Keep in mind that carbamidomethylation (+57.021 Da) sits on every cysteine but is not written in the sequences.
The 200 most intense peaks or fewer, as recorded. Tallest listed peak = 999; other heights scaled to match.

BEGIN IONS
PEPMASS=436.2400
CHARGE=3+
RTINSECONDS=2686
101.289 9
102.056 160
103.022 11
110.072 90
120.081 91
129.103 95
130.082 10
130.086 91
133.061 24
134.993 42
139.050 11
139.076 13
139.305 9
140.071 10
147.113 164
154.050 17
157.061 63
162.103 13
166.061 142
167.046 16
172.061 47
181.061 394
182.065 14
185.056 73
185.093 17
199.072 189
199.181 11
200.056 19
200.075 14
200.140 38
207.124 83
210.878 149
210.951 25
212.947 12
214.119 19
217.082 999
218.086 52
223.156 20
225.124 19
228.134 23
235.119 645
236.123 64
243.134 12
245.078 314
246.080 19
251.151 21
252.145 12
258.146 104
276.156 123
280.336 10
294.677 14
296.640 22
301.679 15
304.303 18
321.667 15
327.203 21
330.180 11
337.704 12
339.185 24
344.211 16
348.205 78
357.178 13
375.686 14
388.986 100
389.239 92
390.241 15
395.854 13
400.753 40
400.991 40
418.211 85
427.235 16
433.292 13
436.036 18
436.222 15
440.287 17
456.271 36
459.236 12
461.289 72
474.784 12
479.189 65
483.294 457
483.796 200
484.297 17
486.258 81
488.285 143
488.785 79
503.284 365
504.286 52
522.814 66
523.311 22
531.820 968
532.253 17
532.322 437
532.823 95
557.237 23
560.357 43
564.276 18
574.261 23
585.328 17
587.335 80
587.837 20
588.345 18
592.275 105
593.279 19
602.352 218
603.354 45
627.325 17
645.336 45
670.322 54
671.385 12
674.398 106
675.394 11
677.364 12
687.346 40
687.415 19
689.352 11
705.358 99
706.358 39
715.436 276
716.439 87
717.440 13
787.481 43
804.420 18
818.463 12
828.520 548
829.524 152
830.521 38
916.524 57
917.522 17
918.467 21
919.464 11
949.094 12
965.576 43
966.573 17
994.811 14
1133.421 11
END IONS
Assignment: DEPHLLVNIEK - almost certain, 99%
Modified residues: none
Monoisotopic mass: 1305.6929 Da
Backbone bonds with an ion: 9 of 10
Source protein: Myb/SANT-like DNA-binding domain-containing protein 4 (MSANTD4, Q8NCY6)
Position in protein: 199-209
Residues whose order the peaks leave open: D1-E2
Matched peaks: a2 (217.08); y9 2+ (531.82); internal PH (235.12); y7 (828.52); y8 2+ (483.29); y9 2+ M+1 (532.32); y4 (503.28); b2 (245.08); y6 (715.44); y5 (602.35); y8 2+ M+1 (483.80); y1 (147.11); imm(E) (102.06); y7 M+1 (829.52); y2 (276.16); internal PHLLVN (674.40); b5 (592.28); y2-H2O (258.15); b6 (705.36); y9 2+ M+2 (532.82); y1-H2O (129.10); y3 (389.24); y1-NH3 (130.09); imm(H) (110.07); y6 M+1 (716.44); internal PH-CO (207.12); y4-NH3 (486.26); y10-H2O 2+ (587.34); internal PHL (348.21); internal PHLL (461.29); y9-H2O 2+ (522.81); b4 (479.19); internal PH M+1 (236.12); y4 M+1 (504.29); a2 M+1 (218.09); y5 M+1 (603.35); y8 (965.58); internal PHLLV (560.36); b6-H2O (687.35); b6 M+1 (706.36); internal NI-CO (200.14); y7 M+2 (830.52); b5-H2O (574.26); internal NI (228.13); b5 2+ (296.64); internal HL (251.15); b8 (918.47); internal LVN (327.20); y10-H2O 2+ M+1 (587.84); internal HL-CO (223.16); internal VN (214.12); b2 M+1 (246.08); b5 M+1 (593.28); internal IE-H2O (225.12); b7 (804.42); a5 (564.28); y5-NH3 (585.33); y8 2+ M+2 (484.30); internal LLVN (440.29); y8 M+1 (966.57); y5 2+ (301.68); y3 M+1 (390.24); internal NIE (357.18); y6 M+2 (717.44); internal IE (243.13); y8-NH3 2+ (474.78); a6 (677.36); y4 2+ (252.15); b8 M+1 (919.46)

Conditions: Taxonomy: Homo sapiens. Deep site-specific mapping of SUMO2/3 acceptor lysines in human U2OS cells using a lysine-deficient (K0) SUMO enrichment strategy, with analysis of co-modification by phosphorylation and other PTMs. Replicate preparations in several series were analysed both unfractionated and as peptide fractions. Conditions of this sample: strain: U2OS; material: cells; method: Q Exactive HF; fraction: F2. Which fragmentation method? HCD.